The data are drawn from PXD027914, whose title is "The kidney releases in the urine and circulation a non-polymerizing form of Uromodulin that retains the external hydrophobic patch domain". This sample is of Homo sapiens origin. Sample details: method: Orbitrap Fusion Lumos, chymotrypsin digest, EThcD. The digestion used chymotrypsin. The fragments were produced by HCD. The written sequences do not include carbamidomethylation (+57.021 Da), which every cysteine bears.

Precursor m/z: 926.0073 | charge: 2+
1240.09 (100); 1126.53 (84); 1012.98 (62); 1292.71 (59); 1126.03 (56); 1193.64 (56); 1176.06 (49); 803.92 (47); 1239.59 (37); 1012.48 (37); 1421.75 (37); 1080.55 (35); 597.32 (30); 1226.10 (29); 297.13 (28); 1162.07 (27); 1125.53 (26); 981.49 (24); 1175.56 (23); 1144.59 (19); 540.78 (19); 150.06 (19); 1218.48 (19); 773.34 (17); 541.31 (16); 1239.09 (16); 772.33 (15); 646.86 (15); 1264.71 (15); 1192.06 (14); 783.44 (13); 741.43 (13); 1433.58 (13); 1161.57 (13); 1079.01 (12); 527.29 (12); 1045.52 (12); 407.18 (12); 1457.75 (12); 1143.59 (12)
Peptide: VEGVRPPMDVLVEQGLL [very high]
Modified residues: none; Precursor error: +1.6 ppm; Intensity explained: 32%; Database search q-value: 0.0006; Organism: Homo sapiens; Neutral mass: 1850.000 Da
Explained peaks: y14++ = 783.44, b5+ = 541.31, b9+ = 981.49, b10+ = 1080.55, b10++ = 540.78, b11+ = 1193.64, b11++ = 597.32, b12+ = 1292.71, b12++ = 646.86, b13+ = 1421.75, b15++ = 803.92, a12+ = 1264.71